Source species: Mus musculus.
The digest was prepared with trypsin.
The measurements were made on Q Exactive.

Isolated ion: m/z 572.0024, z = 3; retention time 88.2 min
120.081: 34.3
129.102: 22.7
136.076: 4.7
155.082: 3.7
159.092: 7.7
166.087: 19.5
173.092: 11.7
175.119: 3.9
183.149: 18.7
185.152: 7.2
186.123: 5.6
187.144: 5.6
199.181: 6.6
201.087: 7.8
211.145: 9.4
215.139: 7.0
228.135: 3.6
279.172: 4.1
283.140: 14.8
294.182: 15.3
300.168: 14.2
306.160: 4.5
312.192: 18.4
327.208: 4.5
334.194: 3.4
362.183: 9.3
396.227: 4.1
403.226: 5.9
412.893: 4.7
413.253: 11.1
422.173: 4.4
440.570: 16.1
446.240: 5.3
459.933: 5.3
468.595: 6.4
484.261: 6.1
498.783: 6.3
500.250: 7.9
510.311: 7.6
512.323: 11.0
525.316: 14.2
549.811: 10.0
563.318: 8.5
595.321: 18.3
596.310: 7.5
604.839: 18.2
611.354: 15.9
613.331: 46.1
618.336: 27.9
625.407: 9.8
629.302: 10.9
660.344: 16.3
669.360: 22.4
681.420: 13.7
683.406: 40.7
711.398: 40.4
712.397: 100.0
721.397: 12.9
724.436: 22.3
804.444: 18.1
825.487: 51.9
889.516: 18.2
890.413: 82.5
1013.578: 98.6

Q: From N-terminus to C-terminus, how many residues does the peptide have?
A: Residue count: 16.

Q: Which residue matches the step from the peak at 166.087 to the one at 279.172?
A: The interval measures 113.085 and matches leucine or isoleucine (L/I), residue mass 113.084.

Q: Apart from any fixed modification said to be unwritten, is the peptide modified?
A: Negative.

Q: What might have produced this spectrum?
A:
#1 AENGKLVINGKPITIF (99%)

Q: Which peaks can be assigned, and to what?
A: y1 (166.087), y2 (279.172), y8 (889.516), b2 (201.087), b5 (500.250), b6 (613.331), b7 (712.397), b8 (825.487), b8++ (413.253), b10++ (498.783), b12++ (611.354), b6-H2O (595.321), b6-NH3 (596.310), a2 (173.092), int PIT-H2O (294.182), int NGK (300.168), int PIT (312.192), immonium F (120.081)

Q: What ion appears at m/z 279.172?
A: It is y2 at m/z 279.172: the last 2 residues (IF), charge 1+.

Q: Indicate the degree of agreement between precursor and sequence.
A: Using the theoretical m/z of 572.0014, one obtains an error of +1.7 ppm.

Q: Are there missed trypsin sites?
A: 1, located after K5.

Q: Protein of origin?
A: Glyceraldehyde-3-phosphate dehydrogenase (Gapdh, P16858), residues 60 to 75 (shared; other genes: 2).